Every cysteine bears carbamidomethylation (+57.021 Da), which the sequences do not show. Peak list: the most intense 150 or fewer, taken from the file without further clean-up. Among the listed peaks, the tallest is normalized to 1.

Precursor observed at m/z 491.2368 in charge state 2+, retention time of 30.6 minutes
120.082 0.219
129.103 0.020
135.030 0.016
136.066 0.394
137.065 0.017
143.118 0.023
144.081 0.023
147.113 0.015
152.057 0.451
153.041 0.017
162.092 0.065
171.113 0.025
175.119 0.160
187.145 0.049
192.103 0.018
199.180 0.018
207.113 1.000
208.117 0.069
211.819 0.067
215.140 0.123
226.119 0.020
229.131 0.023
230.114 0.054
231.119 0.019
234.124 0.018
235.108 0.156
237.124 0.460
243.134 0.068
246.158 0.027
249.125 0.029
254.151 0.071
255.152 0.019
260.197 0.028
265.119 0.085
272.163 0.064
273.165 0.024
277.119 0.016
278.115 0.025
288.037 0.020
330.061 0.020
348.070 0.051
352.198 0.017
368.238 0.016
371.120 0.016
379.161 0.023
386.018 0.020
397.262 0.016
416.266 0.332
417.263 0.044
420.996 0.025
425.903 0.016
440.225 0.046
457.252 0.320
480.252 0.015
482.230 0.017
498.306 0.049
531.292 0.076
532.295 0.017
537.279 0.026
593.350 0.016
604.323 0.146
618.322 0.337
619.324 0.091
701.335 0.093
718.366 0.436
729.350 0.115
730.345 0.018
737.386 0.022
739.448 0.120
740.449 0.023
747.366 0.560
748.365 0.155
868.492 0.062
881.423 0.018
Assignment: SFESDGLAR
Certainty: 99%
PTMs: none
Intensity explained: 47%
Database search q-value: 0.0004
Precursor neutral mass: 980.459 Da
Order taken from the database: S1-F2, G6-L7
Labelled peaks: 120.082 = imm F, 143.118 = internal GL-CO, 171.113 = internal GL, 175.119 = y1, 207.113 = a2, 208.117 = a2 M+1, 229.131 = y2-NH3, 235.108 = b2, 246.158 = y2, 249.125 = internal FE-CO, 277.119 = internal FE, 416.266 = y4, 482.230 = precursor-H2O 2+, 531.292 = y5, 532.295 = y5 M+1, 618.322 = y6, 619.324 = y6 M+1, 729.350 = y7-H2O, 747.366 = y7, 748.365 = y7 M+1
Probably co-isolated: TYNFPQGR, 2+, precursor 491.74. Ions: 265.119 = b2, 379.161 = b3, 457.252 = y4, 604.323 = y5, 718.366 = y6

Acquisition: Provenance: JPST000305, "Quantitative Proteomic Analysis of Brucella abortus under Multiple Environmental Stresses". The sample material stems from Brucella abortus. Cells were washed, sonicated in lysis buffer, then proteins were reduced, alkylated and trypsin-digested in solution. Nano-LC C18, 195 min gradient, Q Exactive HF, data-dependent top-15 HCD, label-free quantification with Proteome Discoverer/SEQUEST. Conditions of this sample: strain: 104-M; material: cells. The peptides result from digestion with trypsin.